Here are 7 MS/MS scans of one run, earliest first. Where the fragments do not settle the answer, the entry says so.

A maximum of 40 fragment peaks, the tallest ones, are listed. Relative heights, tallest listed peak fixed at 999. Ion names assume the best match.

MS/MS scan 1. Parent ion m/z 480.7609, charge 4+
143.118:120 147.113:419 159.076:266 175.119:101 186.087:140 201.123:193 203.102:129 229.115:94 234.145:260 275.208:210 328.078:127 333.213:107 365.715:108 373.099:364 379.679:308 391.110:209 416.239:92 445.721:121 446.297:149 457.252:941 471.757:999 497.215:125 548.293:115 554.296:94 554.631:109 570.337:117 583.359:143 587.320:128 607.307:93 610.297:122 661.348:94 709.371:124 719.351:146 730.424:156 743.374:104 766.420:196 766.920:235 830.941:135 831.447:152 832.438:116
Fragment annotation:
* 147.113 = y1
* 234.145 = y2
* 333.213 = y3
* 365.715 = y6^2
* 446.297 = y4
* 583.359 = y5
* 730.424 = y6
Proposed sequence: DPPSNPVAASPRFHLVSK isolated at M+1 (confidence 0.90)
Elemental formula: C86H135N25O25
Bond coverage: 6 of 17
Protein: Zinc finger protein 280C (ZNF280C, Q8ND82)
Taxon: Homo sapiens

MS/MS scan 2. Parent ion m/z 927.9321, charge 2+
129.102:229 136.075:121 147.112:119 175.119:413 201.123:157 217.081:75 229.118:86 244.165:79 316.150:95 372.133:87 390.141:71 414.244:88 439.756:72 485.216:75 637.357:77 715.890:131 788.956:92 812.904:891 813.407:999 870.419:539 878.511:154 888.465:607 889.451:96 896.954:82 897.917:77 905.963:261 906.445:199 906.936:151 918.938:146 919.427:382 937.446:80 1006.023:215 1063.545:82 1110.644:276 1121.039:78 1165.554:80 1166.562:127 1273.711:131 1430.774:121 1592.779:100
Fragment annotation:
* 136.075 = immonium Y
* 175.119 = y1
* 870.419 = y14^2
* 1592.779 = y13
Proposed sequence: GGM[Oxidation]PNRGNYNQNFRGR isolated at M+1 (confidence 0.25) or another sequence or form (confidence 0.75)

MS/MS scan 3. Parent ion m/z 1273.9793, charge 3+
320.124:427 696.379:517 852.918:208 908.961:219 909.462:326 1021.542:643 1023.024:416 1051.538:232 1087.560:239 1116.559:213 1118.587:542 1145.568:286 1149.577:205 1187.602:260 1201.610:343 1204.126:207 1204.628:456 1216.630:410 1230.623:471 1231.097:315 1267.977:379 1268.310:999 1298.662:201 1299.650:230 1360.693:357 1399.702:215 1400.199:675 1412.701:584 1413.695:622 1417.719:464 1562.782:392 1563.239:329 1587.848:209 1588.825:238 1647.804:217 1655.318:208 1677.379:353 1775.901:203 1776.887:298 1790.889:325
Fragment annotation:
* 320.124 = b3
* 696.379 = y6
* 852.918 = b15^2
* 909.462 = b16^2
* 1021.542 = y9
* 1023.024 = b19^2
* 1051.538 = b20^2
* 1145.568 = b22^2
* 1204.126 = y25^2
* 1204.628 = y25^2+i
* 1216.630 = y35^3
* 1230.623 = b24^2
* 1267.977 = p-H2O^3
* 1268.310 = p-NH3^3
* 1298.662 = b26-H2O^2
* 1360.693 = y13
* 1399.702 = y14-H2O
* 1400.199 = b28^2
* 1413.695 = b12
* 1417.719 = y14
* 1562.782 = b31^2
* 1587.848 = y16
* 1647.804 = b14
* 1655.318 = b33^2
* 1677.379 = y33^2
* 1775.901 = y18
Proposed sequence: GDFFPPERPQ[Deamidated]QLPHGLGGIGMGLGPGGQPIDANHLNK (confidence 0.45) or GDFFPPERPQQ[Deamidated]LPHGLGGIGMGLGPGGQPIDANHLNK (confidence 0.35) or another sequence or form (confidence 0.20)

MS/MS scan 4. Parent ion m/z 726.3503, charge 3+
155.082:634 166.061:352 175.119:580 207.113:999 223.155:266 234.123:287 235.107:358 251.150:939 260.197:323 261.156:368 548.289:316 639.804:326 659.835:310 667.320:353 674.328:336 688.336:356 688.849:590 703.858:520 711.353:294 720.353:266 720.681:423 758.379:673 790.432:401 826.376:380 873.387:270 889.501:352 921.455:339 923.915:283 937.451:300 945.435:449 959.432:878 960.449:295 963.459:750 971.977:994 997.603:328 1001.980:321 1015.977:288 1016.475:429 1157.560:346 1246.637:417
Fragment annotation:
* 175.119 = y1
* 223.155 = a2
* 251.150 = b2
* 720.353 = p-NH3^3
* 720.681 = p-NH3^3+i
* 758.379 = y7
* 963.459 = y16^2
Proposed sequence: LHWEDFDVFTKGENVSPR isolated at M+1 (confidence 0.55) or another sequence or form (confidence 0.45)

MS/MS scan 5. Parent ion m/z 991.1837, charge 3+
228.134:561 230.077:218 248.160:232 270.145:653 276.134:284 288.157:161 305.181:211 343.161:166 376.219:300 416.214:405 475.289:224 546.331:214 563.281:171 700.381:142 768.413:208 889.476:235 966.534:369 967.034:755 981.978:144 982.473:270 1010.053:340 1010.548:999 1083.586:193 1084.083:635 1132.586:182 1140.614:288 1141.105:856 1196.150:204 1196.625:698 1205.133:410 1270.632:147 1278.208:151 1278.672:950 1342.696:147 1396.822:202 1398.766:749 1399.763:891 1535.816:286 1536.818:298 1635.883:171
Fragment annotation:
* 228.134 = internal-VQ
* 248.160 = y2
* 270.145 = b3-H2O
* 288.157 = b3
* 376.219 = y3
* 416.214 = b4
* 475.289 = y4
* 546.331 = y5
* 563.281 = b5
* 700.381 = y13^2
* 967.034 = y18^2
* 1010.548 = y19^2
* 1084.083 = y20^2
* 1132.586 = y21-NH3^2
* 1141.105 = y21^2
* 1196.625 = y22-NH3^2
* 1205.133 = y22^2
* 1278.672 = y23^2
* 1342.696 = y24^2
* 1399.763 = y13
* 1536.818 = y14
* 1635.883 = y15
Proposed sequence: TSVQFQNFSPTVVHPGDLQ[Deamidated]TQLAVQTK (confidence 0.45) or TSVQFQNFSPTVVHPGDLQTQ[Deamidated]LAVQTK (confidence 0.35) or another sequence or form (confidence 0.20)

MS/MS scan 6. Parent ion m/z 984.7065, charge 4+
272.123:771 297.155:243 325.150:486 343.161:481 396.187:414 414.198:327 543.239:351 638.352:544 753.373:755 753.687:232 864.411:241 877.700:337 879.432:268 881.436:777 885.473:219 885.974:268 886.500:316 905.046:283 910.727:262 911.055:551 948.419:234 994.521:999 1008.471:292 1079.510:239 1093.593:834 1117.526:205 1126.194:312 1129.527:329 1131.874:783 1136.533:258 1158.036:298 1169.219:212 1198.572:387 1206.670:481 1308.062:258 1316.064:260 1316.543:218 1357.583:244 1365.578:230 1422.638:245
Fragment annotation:
* 272.123 = b3
* 325.150 = b4-H2O
* 343.161 = b4
* 396.187 = b5-H2O
* 414.198 = b5
* 543.239 = b6
* 638.352 = y6
* 753.373 = y7
* 864.411 = y8-NH3
* 881.436 = y8
* 994.521 = y9
* 1093.593 = y10
* 1129.527 = y21^2
* 1131.874 = y32^3
* 1136.533 = b11
* 1158.036 = y22^2
* 1198.572 = y34^3
* 1206.670 = y11
* 1365.578 = b27^2
Proposed sequence: EAAAAEPPRENGLDEAGPGDETTGQEVIVIQDTGFSVK with a calcium ion in place of two protons (+37.947 Da); the site is not settled (confidence 0.40) or another sequence or form (confidence 0.60)

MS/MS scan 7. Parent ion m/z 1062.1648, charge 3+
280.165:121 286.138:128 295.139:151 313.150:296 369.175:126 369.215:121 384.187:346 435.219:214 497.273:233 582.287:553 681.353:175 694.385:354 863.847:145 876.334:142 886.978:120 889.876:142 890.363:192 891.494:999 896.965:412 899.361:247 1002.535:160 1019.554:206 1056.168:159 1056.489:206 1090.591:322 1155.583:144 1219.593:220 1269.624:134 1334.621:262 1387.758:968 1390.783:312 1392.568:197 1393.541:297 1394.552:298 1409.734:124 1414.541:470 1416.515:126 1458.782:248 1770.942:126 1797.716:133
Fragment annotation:
* 286.138 = b3
* 295.139 = internal-PSQ-H2O
* 313.150 = internal-PSQ
* 369.175 = b4-H2O
* 369.215 = internal-APSL
* 384.187 = internal-PSQA
* 435.219 = y4
* 497.273 = internal-PSLAQ
* 582.287 = y5
* 681.353 = y6
* 694.385 = y13^2
* 876.334 = b8
* 891.494 = y8
* 1002.535 = y9-NH3
* 1019.554 = y9
* 1056.168 = p-H2O^3
* 1056.489 = p-NH3^3
* 1090.591 = y10
* 1269.624 = y24^2
* 1387.758 = y13
* 1414.541 = b13
* 1458.782 = y14
* 1770.942 = y17
* 1797.716 = b17
Proposed sequence: TPSTMENDSSNLDPSQAPSLAQPLVFSNSK and a sodium ion in place of a proton (+21.982 Da), position not fixed by the fragments (confidence 0.40) or another sequence or form (confidence 0.60)

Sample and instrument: The study's record names Homo sapiens and Mus musculus. Proteolysis was carried out with trypsin. Mass spectrometer used: Q Exactive.